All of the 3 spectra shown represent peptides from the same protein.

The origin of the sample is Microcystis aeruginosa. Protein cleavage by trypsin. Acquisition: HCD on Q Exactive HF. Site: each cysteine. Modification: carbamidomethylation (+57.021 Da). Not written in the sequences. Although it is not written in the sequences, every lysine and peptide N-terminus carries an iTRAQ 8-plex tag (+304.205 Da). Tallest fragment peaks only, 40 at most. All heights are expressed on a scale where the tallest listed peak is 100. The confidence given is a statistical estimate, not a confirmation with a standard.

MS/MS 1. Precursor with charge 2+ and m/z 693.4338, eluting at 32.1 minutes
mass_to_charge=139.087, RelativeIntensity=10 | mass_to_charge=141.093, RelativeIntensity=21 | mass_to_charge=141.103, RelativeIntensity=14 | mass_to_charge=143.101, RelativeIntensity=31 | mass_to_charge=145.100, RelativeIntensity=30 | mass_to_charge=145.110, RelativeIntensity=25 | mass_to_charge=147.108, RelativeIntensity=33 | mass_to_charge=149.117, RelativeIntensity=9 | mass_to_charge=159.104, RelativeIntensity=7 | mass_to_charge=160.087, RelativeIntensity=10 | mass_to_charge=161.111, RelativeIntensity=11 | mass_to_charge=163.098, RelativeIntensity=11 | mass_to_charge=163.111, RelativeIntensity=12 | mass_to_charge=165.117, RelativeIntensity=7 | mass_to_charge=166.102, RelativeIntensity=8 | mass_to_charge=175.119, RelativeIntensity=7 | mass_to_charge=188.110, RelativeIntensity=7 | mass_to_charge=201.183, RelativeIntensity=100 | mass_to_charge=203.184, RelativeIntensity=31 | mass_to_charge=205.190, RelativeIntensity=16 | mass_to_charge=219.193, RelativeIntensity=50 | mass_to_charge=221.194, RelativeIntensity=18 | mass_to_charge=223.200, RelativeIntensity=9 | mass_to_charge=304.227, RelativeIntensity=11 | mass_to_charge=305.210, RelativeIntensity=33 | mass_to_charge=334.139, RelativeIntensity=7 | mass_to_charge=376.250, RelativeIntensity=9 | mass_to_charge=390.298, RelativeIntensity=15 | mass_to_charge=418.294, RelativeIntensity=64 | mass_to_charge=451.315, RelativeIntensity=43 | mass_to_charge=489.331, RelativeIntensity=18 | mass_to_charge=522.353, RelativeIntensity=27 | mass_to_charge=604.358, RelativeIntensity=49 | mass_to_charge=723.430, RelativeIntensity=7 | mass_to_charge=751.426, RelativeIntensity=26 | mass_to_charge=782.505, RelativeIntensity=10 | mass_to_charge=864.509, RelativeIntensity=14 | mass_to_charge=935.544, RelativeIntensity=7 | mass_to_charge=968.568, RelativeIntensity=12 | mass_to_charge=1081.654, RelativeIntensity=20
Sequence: IADFIAK (prob. 0.99)
Ion assignments: y_1 +K (451.315) | y_2 +A (522.353) | y_4 +FI (782.505) | y_6 +AD (968.568) | b_1 +I (418.294) | b_2 +A (489.331) | b_3 +D (604.358) | b_4 +F (751.426) | b_5 +I (864.509) | b_6 +A (935.544) | a_1 (390.298) | a_4 (723.430) | internal-ADF (334.139) | cleaved tag (305.210)

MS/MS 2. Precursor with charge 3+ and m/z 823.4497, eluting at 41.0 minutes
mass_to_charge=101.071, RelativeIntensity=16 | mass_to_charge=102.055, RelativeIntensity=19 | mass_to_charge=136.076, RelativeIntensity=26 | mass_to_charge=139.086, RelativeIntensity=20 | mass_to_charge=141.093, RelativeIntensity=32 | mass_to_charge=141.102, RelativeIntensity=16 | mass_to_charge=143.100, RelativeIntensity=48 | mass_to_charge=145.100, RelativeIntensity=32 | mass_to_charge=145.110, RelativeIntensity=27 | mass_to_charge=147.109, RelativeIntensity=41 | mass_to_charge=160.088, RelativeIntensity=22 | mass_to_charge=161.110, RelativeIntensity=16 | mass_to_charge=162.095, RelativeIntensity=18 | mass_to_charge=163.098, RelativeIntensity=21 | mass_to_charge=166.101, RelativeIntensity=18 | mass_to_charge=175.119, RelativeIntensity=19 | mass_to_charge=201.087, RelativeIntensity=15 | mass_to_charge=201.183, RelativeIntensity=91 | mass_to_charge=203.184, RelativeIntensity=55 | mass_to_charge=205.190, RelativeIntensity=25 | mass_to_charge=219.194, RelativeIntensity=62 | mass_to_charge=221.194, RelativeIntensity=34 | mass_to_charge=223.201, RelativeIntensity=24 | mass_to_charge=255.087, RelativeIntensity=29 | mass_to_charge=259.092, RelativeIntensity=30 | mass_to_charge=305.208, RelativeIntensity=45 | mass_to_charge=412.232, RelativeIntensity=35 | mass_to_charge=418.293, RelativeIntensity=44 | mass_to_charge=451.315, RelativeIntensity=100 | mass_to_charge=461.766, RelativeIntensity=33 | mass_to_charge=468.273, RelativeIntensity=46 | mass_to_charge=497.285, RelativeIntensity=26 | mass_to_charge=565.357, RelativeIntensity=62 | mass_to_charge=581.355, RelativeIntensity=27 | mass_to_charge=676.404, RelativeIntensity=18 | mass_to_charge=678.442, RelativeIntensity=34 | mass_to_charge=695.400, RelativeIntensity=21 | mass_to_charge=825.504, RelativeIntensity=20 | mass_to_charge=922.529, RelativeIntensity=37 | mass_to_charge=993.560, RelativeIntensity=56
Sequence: YINQVAFSSAEEFINK (prob. 0.90)
Ion assignments: y_1 +K (451.315) | y_2 +N (565.357) | y_3 +I (678.442) | y_4 +F (825.504) | b_1 +Y (468.273) | b_2 +I (581.355) | b_3 +N (695.400) | b_5 +QV (922.529) | b_6 +A (993.560) | Q immonium (101.071) | E immonium (102.055) | Y immonium (136.076) | cleaved tag (305.208)

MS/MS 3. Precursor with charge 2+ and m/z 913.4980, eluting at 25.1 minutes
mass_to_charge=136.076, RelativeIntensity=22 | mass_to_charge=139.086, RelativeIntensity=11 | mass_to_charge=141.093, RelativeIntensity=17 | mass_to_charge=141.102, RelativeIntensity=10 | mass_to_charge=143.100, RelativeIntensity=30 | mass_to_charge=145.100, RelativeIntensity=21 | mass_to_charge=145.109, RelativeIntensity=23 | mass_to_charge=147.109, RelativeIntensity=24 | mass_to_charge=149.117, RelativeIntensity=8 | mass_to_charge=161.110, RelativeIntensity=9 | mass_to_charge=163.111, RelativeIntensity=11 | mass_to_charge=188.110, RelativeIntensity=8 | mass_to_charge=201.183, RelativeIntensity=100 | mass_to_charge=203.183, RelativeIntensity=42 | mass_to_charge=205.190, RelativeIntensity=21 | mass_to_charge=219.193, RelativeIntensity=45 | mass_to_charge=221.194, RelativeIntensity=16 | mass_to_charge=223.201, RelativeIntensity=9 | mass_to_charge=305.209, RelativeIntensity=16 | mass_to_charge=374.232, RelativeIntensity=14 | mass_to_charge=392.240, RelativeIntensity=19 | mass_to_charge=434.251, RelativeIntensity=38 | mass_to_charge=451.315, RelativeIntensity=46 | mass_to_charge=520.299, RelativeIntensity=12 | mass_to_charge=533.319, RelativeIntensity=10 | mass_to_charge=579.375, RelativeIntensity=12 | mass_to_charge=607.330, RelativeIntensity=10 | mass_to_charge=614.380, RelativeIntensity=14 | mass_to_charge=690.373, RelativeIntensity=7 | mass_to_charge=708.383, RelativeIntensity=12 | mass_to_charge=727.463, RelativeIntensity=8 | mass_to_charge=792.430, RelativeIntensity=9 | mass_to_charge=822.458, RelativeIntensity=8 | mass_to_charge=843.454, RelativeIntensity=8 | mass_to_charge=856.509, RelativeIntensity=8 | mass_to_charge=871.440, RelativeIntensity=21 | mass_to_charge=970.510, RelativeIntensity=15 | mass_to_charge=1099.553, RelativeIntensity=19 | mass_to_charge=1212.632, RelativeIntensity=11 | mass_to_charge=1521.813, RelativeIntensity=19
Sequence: SQSTYVELYK (prob. 0.90)
Ion assignments: y_1 +K (451.315) | y_2 +Y (614.380) | y_3 +L (727.463) | y_4 +E (856.509) | b_1 +S (392.240) | b_2 +Q (520.299) | b_3 +S (607.330) | b_4 +T (708.383) | b_5 +Y (871.440) | b_6 +V (970.510) | b_7 +E (1099.553) | b_8 +L (1212.632) | b_4-H2O (690.373) | Y immonium (136.076) | cleaved tag (305.209)

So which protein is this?
Heat shock protein 90 (htpG, B0JQV2).

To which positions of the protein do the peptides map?
YINQVAFSSAEEFINK (92-107), IADFIAK (328-334), SQSTYVELYK (448-457).

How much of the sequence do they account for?
That is 33 of 657 residues, so 5%.